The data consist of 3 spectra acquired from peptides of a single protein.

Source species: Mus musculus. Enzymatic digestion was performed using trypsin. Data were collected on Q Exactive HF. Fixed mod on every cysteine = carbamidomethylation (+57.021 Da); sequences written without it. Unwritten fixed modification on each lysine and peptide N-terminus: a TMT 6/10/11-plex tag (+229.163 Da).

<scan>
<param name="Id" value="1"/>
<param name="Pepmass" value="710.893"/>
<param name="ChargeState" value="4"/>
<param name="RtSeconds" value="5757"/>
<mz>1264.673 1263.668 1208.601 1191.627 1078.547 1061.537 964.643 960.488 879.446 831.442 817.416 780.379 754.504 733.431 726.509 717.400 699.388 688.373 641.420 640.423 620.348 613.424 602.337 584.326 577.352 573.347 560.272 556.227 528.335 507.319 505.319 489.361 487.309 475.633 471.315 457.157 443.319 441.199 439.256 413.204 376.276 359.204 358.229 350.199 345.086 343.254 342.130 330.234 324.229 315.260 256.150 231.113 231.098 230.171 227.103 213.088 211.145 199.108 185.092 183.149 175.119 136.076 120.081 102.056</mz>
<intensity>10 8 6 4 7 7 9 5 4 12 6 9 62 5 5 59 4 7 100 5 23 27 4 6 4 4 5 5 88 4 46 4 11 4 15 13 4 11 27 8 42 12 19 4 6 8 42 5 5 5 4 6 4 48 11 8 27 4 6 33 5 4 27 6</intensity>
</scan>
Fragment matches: 376.276 y1 +K | 505.319 y2 +E | 620.348 y3 +D | 717.400 y4 +P | 359.204 y4 2+ | 831.442 y5 +N | 960.488 y6 +E | 1061.537 y7 +T | 1208.601 y8 +F | 358.229 b1 +Q | 471.315 b2 +L | 528.335 b3 +G | 641.420 b4 +I | 754.504 b5 +I | 964.643 b7 +PL | 487.309 y2-H2O | 602.337 y3-H2O | 699.388 y4-H2O | 350.199 y4-H2O 2+ | 330.234 a1 | 443.319 a2 | 613.424 a4 | 726.509 a5 | 183.149 IP-CO internal | 185.092 DP-CO internal | 199.108 PE-CO internal | 211.145 IP internal | 213.088 DP internal | 227.103 PE internal | 231.098 TE internal | 324.229 IIP internal | 342.130 DPE internal | 439.256 PLLD internal | 441.199 PEDV internal | 457.157 DPED internal | 102.056 imm. E | 120.081 imm. F | 230.171 tag ion
Leading candidate: QLGIIPLLDPEDVFTENPDEK (99%)
Further peaks fit a co-eluting peptide: LTEDEVEK, charge 2, m/z 710.90; its peaks: 573.347 b3 | 688.373 b4 | 733.431 y4 | 817.416 b5 | 1078.547 y7

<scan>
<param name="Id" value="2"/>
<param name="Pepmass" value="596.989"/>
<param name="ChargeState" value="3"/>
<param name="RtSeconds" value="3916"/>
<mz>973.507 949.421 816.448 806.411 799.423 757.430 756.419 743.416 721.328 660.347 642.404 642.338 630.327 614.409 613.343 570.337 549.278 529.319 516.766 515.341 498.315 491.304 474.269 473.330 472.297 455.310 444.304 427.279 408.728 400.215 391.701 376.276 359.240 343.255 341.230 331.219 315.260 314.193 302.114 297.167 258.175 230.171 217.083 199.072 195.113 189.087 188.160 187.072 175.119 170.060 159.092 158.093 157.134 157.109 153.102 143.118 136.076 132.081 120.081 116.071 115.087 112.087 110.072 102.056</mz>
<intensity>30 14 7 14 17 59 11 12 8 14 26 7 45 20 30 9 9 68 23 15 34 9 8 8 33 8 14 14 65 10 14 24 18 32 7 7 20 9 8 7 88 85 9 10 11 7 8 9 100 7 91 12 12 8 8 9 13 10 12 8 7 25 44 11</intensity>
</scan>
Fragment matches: 175.119 y1 +R | 331.219 y2 +R | 444.304 y3 +L | 515.341 y4 +A | 258.175 y4 2+ | 816.448 y6 +WD | 408.728 y6 2+ | 516.766 y8 2+ +TD | 343.255 b1 +L | 472.297 b2 +E | 529.319 b3 +G | 642.404 b4 +L | 757.430 b5 +D | 973.507 b7 +TD | 157.109 y1-H2O | 158.093 y1-NH3 | 314.193 y2-NH3 | 427.279 y3-NH3 | 498.315 y4-NH3 | 613.343 y5-NH3 | 799.423 y6-NH3 | 400.215 y6-NH3 2+ | 315.260 a1 | 614.409 a4 | 187.072 EG internal | 189.087 DT-CO internal | 199.072 DT-H2O internal | 217.083 DT internal | 302.114 DW internal | 341.230 ALR internal | 102.056 imm. E | 112.087 imm. R-NH3 | 159.092 imm. W | 230.171 tag ion
Leading candidate: LEGLDTDWDALRR (99%)

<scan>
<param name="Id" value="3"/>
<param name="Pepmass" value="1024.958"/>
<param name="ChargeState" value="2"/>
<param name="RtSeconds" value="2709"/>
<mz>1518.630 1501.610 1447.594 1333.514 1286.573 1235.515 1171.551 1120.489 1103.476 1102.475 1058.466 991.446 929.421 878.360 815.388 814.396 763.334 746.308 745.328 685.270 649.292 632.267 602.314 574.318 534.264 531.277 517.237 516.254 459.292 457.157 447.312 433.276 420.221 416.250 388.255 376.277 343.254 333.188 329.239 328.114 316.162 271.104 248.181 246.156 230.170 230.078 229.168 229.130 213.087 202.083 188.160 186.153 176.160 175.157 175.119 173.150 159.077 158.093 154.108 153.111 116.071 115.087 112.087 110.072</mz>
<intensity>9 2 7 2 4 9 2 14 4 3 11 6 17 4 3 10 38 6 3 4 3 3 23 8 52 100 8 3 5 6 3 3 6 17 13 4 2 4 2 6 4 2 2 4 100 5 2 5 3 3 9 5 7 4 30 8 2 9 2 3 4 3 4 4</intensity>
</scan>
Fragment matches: 175.119 y1 +R | 246.156 y2 +A | 333.188 y3 +S | 420.221 y4 +S | 534.264 y5 +N | 649.292 y6 +D | 763.334 y7 +N | 878.360 y8 +D | 991.446 y9 +L | 1120.489 y10 +E | 1235.515 y11 +D | 1447.594 y13 +PD | 1518.630 y14 +A | 416.250 b1 +W | 531.277 b2 +D | 602.314 b3 +A | 814.396 b5 +PD | 929.421 b6 +D | 1058.466 b7 +E | 1171.551 b8 +L | 1286.573 b9 +D | 158.093 y1-NH3 | 229.130 y2-NH3 | 316.162 y3-NH3 | 516.254 y5-H2O | 517.237 y5-NH3 | 632.267 y6-NH3 | 745.328 y7-H2O | 746.308 y7-NH3 | 1102.475 y10-H2O | 1333.514 y12-NH3 | 1501.610 y14-NH3 | 388.255 a1 | 574.318 a3 | 159.077 SA internal | 202.083 NS internal | 213.087 PD internal | 230.078 DN internal | 328.114 PDD internal | 457.157 PDDE internal | 685.270 PDDELD internal | 112.087 imm. R-NH3 | 230.170 tag ion
Leading candidate: WDAPDDELDNDNSSAR (99%)

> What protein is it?
Spectrin beta chain, erythrocytic (Sptb, P15508).